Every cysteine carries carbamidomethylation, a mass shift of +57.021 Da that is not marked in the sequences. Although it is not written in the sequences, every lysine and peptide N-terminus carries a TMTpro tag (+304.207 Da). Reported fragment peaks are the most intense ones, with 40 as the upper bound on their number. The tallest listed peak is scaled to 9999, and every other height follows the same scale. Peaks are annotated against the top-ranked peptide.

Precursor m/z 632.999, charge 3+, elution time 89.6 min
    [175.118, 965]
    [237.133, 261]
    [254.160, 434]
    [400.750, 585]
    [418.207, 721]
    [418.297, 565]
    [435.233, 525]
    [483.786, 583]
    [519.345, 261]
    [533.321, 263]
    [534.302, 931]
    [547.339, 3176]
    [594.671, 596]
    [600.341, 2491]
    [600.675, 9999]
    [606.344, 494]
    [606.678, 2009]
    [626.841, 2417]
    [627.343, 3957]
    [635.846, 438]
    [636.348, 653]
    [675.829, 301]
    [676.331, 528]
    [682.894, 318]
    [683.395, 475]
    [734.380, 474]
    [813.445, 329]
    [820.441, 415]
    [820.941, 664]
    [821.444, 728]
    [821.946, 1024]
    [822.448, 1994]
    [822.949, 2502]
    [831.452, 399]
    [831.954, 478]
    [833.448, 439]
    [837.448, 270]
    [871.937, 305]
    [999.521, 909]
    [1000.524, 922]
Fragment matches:
- 175.12: y1
- 400.75: b4^2+
- 418.21: y3-17
- 418.30: b1
- 435.23: y3
- 483.79: b6-98^2+
- 519.35: a2
- 533.32: b7-98^2+
- 534.30: y4
- 547.34: b2
- 600.34: p-98^3+
- 626.84: y11-98^2+
- 675.83: y11^2+
- 682.89: b10-98^2+
- 683.40: b10-98^2+ isotope
- 734.38: y6
- 833.45: y7
- 999.52: y9-98
- 1000.52: y9-98 isotope
Sequences that fit:
1) LEPRPS[+79.9663]VAEVPYR	98%
Modifications: phosphorylation on S6
Chemical formula: C76[13C]7H135N20[15N]2O26P
Theoretical neutral mass: 1895.9831 Da
Share of listed intensity explained: 38%
Bond coverage: 8 of 12
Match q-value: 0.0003
Measured neutral mass: 1895.975 Da
Order not fixed by the main ion series: P3-R4, P5-S6, A8-E9, P11-Y12

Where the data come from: The sample: fraction: 6. Digestion: trypsin. Fragmentation used: HCD.